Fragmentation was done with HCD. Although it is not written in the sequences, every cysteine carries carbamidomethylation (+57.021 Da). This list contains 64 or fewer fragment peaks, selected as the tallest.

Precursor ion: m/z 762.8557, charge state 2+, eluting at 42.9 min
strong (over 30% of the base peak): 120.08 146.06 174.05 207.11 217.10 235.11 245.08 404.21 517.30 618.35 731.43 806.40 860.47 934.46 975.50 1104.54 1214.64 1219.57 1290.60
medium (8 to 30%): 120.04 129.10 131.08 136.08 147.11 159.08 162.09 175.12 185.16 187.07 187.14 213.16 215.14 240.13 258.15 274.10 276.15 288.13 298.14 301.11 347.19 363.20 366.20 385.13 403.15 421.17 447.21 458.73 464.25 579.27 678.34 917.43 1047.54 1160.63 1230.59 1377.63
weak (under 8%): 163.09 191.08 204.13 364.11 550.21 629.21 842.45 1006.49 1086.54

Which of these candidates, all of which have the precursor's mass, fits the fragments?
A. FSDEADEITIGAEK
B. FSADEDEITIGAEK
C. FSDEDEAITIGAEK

Choose B, FSADEDEITIGAEK.

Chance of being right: 99%
Annotated peaks: {"y1": 147.11, "y2": 276.15, "y3": 347.19, "y4": 404.21, "y5": 517.30, "y6": 618.35, "y7": 731.43, "y8": 860.47, "y9": 975.50, "y10": 1104.54, "y11": 1219.57, "y12": 1290.60, "y13": 1377.63, "b2": 235.11, "b4": 421.17, "b5": 550.21, "y1-H2O": 129.10, "y2-H2O": 258.15, "y8-H2O": 842.45, "b2-H2O": 217.10, "b3-H2O": 288.13, "a2": 207.11, "int(SA-CO)": 131.08, "int(SA)": 159.08, "int(AD)": 187.07, "int(IT-CO)": 187.14, "int(IT)": 215.14, "int(DE)": 245.08, "int(SAD)": 274.10, "int(SADE)": 403.15, "F immonium": 120.08}